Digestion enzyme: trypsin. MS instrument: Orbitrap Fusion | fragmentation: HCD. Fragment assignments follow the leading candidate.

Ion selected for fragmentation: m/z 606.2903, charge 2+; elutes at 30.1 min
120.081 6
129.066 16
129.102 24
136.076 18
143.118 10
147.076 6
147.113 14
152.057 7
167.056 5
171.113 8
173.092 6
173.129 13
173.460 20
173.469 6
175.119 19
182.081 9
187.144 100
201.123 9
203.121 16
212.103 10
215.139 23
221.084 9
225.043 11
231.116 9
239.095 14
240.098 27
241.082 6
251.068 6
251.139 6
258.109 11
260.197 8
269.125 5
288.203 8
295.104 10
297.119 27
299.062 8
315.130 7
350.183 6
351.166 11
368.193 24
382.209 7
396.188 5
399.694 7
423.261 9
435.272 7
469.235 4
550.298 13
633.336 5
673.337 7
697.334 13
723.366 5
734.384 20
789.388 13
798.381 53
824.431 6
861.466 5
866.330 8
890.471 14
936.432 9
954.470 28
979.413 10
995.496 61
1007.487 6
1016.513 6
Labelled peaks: y1 +R at 175.119, y2 +I at 288.203, y3 +F at 435.272, y4 +D at 550.298, y5 +M[+15.9949] at 697.334, y6 +T at 798.381, y6^2+ at 399.694, y8 +GV at 954.470, b2 +EQ at 258.109, b3 +G at 315.130, y5-64 at 633.336, y6-64 at 734.384, y8-64 at 890.471, b2-18 at 240.098, b2-17 at 241.082, b3-18 at 297.119, b4-18 at 396.188, F immonium at 120.081
Candidates:
- EQGVTM[+15.9949]DFIR [99%]
Elemental formula: C51H82N14O18S | Theoretical neutral mass: 1210.5652 Da | Cleavages seen: 8 of 9 | Observed mass: 1210.566 Da